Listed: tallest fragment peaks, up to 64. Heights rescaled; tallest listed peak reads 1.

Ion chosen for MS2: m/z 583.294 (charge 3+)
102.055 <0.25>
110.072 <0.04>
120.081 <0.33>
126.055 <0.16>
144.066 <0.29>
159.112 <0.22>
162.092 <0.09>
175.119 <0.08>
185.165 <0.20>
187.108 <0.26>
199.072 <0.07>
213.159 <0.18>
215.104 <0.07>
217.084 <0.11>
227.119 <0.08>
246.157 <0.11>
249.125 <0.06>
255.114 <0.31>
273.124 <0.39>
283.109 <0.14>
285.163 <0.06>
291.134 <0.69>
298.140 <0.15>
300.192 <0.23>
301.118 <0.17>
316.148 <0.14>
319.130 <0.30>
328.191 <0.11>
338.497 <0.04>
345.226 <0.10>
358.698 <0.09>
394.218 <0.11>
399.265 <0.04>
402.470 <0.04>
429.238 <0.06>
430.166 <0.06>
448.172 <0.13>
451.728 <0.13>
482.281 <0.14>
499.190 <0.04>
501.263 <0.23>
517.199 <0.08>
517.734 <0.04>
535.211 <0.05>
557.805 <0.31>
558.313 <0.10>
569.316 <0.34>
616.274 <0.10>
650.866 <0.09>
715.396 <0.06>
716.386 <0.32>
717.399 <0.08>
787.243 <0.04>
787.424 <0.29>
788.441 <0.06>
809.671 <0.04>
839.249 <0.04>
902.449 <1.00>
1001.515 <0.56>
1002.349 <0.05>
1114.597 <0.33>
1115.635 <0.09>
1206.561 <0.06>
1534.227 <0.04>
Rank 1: [Acetyl]-EFESVLVDAFSHVAR, probability 99%
PTMs: acetylation on the N-terminus | Matched intensity: 79% | Protein's organism: Homo sapiens | Residues whose order the peaks leave open: E1-F2
Assigned peaks: imm(E) at 102.06, imm(H) at 110.07, imm(F) at 120.08, a1 at 144.07, SV-CO internal at 159.11, y1 at 175.12, VL-CO internal at 185.17, SV internal at 187.11, ES-H2O internal at 199.07, VL internal at 213.16, VD internal at 215.10, ES internal at 217.08, y2 at 246.16, y5++ at 285.16, a2 at 291.13, ESV-H2O internal at 298.14, SVL internal at 300.19, b2-H2O at 301.12, ESV internal at 316.15, b2 at 319.13, y3 at 345.23, y6++ at 358.70, y7++ at 394.22, ESVL internal at 429.24, b3-H2O at 430.17, b3 at 448.17, y8++ at 451.73, y4 at 482.28, y9++ at 501.26, b4-H2O at 517.20, b4 at 535.21, y10++ at 557.81, y5 at 569.32, y12++ at 650.87, y6 at 716.39, y7 at 787.42, y8 at 902.45, y9 at 1001.52, y10 at 1114.60

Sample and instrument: The biological material was derived from Homo sapiens. Digestion enzyme: trypsin. Tandem mass spectra were obtained by HCD.